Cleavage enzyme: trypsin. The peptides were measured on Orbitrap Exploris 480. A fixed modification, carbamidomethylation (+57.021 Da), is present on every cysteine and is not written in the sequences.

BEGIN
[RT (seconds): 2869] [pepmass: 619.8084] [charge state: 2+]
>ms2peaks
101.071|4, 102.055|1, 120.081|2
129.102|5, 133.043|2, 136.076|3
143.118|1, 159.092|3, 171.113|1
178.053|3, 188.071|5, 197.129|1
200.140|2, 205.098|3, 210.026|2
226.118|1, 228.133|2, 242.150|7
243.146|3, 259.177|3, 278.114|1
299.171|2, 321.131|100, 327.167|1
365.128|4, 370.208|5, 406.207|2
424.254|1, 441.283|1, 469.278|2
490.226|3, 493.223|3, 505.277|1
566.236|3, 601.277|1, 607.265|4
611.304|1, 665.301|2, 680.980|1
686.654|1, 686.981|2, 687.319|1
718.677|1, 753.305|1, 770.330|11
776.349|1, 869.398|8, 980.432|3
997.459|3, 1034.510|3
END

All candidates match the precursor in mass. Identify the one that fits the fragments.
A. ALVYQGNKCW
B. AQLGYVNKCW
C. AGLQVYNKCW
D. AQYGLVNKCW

It's C: AGLQVYNKCW. For the b and y ions, the match counts are 5 for A, 7 for B, 11 for C and 5 for D.

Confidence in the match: confident, 99%
What each peak is: 101.07: a_2 | 133.04: imm(C(cam)) | 136.08: imm(Y) | 159.09: imm(W) | 205.10: y_1 | 242.15: b_3 | 299.17: int GLQ | 365.13: y_2 | 370.21: b_4 | 406.21: int YNK | 441.28: a_5 | 469.28: b_5 | 493.22: y_3 | 505.28: int VYNK | 566.24: int YNKC | 607.27: y_4 | 753.31: y_5-17 | 770.33: y_5 | 869.40: y_6 | 980.43: y_7-17 | 997.46: y_7 | 1034.51: b_9